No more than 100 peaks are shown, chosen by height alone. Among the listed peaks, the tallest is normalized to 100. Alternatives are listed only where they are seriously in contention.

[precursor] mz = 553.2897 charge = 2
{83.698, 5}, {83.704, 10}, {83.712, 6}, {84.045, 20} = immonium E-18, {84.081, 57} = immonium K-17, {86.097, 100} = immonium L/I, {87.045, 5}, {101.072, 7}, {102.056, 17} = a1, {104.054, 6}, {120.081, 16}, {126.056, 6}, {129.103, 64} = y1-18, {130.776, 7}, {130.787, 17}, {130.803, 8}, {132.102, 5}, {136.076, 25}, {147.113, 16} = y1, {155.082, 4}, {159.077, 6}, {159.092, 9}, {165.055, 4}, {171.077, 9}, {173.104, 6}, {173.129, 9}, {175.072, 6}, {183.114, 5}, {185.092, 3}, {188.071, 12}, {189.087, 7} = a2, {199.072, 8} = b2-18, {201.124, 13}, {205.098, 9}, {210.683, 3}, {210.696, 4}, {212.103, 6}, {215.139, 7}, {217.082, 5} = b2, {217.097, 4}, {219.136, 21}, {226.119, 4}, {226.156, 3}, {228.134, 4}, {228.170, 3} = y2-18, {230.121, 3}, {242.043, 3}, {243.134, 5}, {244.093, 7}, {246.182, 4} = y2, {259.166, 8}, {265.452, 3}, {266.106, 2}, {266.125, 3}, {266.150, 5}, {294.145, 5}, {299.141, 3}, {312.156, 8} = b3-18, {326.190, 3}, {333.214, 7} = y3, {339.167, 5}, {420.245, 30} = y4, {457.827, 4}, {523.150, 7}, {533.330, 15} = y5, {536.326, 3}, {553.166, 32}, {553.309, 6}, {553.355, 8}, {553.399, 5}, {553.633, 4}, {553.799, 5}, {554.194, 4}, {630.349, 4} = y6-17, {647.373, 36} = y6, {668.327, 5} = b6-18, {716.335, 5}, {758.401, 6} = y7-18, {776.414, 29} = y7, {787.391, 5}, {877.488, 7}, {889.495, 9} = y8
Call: ESLENISSVK, probability 0.99
PTMs: none; Theoretical neutral mass: 1104.5663 Da; Intensity explained: 51%; Bond coverage: 8 of 9; Protein match: Rab3 GTPase-activating protein catalytic subunit (RAB3GAP1, Q15042); Position in protein: 796-805; Taxon: Homo sapiens; Measured neutral mass: 1104.565 Da; Order taken from the database: E1-S2

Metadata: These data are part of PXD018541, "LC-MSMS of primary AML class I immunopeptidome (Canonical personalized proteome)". Sampled organism(s): Homo sapiens. Experimental condition: material: leukemic blasts; clinical group: acute myeloid leukemia; extract: MHC class I peptides. Sample preparation did not include digestion with a protease. MS instrument: Q Exactive HF.